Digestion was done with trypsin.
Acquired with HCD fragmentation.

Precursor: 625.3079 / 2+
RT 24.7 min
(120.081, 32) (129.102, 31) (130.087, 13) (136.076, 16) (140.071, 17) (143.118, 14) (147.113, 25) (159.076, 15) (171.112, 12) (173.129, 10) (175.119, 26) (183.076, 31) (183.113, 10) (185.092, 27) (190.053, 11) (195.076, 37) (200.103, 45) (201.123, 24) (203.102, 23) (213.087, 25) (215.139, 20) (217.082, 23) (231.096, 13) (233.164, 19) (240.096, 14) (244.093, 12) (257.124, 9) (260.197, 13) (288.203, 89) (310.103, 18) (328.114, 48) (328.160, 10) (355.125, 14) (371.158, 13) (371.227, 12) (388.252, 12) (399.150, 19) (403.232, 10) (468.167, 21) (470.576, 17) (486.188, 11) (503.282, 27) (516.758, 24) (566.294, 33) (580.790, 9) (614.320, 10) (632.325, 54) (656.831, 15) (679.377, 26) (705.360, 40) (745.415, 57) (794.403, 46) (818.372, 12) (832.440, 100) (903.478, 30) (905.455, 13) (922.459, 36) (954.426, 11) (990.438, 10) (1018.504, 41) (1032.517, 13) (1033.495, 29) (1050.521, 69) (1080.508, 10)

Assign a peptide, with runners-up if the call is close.
AQQQDIYDLR 90%

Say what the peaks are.
y1 175.119, y2 288.203, y3 403.232, y4 566.294, y5 679.377, y6 794.403, y7 922.459, y8 1050.521, b2 200.103, b3 328.160, y8-H2O 1032.517, y8-NH3 1033.495, y8-H2O 2+ 516.758, y9-H2O 2+ 580.790, b2-NH3 183.076, Imm-Y 136.076
Likely interfering peptide: ETDASLEDQLK, charge 2, m/z 624.80; its peaks: y1 147.113, b2 231.096, y2 260.197, y3 388.252, y4 503.282, y5 632.325, y7 832.440, y8 903.478, y9 1018.504